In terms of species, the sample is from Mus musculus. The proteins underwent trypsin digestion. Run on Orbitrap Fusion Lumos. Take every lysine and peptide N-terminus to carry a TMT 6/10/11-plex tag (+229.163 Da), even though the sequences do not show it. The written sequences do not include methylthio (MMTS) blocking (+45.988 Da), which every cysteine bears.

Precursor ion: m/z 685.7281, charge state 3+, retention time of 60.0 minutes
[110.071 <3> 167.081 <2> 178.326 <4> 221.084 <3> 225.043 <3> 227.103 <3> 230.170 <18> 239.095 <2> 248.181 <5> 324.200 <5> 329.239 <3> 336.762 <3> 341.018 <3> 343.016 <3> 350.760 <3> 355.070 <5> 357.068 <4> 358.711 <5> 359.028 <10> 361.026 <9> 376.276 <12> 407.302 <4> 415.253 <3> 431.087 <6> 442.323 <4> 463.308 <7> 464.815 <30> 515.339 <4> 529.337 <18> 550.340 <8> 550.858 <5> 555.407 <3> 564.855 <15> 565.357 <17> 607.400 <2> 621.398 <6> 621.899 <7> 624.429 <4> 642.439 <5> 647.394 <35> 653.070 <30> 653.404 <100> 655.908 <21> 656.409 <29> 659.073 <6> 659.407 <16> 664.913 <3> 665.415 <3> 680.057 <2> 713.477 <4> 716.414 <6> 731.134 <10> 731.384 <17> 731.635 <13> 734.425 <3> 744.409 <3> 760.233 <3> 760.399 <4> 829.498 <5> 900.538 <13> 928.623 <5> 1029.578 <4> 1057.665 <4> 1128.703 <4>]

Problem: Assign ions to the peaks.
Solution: {"y1": 376.276, "y2": 463.308, "y3": 550.340, "y4": 647.394, "y4++": 324.200, "b2++": 350.760, "b3++": 407.302, "b4": 928.623, "b4++": 464.815, "b5": 1057.665, "b5++": 529.337, "b6": 1128.703, "b6++": 564.855, "b7++": 621.398, "y5-H3PO4": 716.414, "y5-H3PO4++": 358.711, "y6-H3PO4": 829.498, "y6-H3PO4++": 415.253, "y7-H3PO4": 900.538, "y8-H3PO4": 1029.578, "b8-H3PO4++": 655.908, "p-H3PO4+++": 653.070, "p-NH3+++": 680.057, "tag ion": 230.170, "b6++ iso1": 565.357, "b7++ iso1": 621.899, "b8-H3PO4++ iso1": 656.409}

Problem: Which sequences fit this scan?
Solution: KLLDEALS[Phospho]PSSK, confident

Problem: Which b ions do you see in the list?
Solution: b2, b3, b4, b5, b6 and b7.